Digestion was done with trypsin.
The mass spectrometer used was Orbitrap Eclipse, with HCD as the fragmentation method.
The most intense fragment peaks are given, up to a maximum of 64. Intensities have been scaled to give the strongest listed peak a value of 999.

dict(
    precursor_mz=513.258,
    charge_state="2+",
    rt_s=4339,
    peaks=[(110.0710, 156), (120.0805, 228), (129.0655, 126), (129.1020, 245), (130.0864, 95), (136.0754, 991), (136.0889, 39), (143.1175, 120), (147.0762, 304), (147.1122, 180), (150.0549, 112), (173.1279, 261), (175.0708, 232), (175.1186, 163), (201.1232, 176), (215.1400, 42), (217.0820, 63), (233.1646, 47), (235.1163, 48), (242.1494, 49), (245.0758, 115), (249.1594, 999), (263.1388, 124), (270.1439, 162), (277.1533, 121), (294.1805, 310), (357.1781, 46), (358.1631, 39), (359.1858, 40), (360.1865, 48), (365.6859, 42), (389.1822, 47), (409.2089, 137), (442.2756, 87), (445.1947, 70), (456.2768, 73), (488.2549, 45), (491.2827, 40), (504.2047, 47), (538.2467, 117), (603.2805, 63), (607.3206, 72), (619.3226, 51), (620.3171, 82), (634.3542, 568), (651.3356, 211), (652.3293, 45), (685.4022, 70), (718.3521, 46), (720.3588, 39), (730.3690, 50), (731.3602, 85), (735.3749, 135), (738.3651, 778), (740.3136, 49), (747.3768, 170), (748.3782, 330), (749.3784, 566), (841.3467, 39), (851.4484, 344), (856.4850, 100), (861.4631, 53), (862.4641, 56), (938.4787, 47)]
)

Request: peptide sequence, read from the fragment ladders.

Charge 2+ and m/z 513.258 put the neutral mass of the precursor at 1024.501 Da.

y-ion series, C-terminus onward, starting at 19.018 (water plus a proton):
y1 147.1122: +128.0944 = K
y2 294.1805: +147.0683 = F
y3 409.2089: +115.0284 = D
y4 538.2467: +129.0378 = E
y5 651.3356: +113.0889 = L/I
y6 738.3651: +87.0295 = S
y7 851.4484: +113.0833 = L/I
y8 938.4787: +87.0303 = S
Final y -> MH+: 87.03 = S

Peptide: SSLSLEDFK | calculated mass: 1024.508 Da. Note that the steps do not separate L from I.

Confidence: confident, 99%
Identified fragments: {"147.1122": "y(1)", "294.1805": "y(2)", "409.2089": "y(3)", "538.2467": "y(4)", "651.3356": "y(5)", "738.3651": "y(6)", "851.4484": "y(7)", "938.4787": "y(8)", "175.0708": "b(2)", "129.1020": "y(1)-H2O", "130.0864": "y(1)-NH3", "277.1533": "y(2)-NH3", "720.3588": "y(6)-H2O", "270.1439": "b(3)-H2O", "357.1781": "b(4)-H2O", "147.0762": "a(2)", "445.1947": "SLED internal", "120.0805": "immonium F"}